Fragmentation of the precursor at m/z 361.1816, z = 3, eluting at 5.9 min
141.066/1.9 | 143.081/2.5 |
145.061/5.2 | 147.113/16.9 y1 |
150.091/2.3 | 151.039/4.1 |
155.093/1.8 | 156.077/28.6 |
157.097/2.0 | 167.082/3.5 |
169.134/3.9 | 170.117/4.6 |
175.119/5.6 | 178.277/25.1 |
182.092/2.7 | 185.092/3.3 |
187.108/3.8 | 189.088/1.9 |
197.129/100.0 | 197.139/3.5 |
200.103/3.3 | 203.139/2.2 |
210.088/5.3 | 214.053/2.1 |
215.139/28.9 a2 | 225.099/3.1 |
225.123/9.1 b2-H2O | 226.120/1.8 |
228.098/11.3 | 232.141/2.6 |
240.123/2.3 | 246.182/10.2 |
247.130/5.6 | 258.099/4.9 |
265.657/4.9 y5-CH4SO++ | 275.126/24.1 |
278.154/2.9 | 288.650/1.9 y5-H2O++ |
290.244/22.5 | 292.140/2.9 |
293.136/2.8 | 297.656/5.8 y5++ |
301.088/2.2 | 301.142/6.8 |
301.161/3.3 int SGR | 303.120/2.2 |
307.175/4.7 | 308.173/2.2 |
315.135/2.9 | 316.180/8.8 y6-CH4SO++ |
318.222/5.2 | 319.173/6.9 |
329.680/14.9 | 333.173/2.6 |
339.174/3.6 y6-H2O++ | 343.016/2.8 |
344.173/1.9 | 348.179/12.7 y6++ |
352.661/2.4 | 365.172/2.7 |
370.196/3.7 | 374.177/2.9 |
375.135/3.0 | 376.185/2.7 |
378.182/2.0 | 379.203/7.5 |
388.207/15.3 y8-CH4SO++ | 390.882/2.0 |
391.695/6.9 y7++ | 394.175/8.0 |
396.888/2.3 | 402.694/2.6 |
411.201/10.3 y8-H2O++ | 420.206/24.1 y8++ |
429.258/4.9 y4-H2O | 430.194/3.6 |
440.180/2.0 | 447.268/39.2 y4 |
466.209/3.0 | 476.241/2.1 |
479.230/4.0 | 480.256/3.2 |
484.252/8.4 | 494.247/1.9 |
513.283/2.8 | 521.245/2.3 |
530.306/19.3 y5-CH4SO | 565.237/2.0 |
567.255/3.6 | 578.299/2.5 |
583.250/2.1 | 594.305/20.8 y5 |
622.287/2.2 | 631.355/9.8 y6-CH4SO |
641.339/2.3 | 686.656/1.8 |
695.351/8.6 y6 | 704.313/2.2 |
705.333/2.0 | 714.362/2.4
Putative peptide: EIGSTM[Oxidation]SGRK
How sure: secure, 99%
Monoisotopic mass: 1080.5234 Da | Explained intensity: 35% | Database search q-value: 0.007 | Order taken from the database: E1-I2, S7-R9

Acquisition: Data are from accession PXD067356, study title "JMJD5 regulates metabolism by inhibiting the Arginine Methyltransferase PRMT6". The study's record names Homo sapiens and Mus musculus. Sample details: genotype: JMJD5 catalytically dead mutant. Proteins were digested with trypsin. Measured on Orbitrap Fusion Lumos (HCD).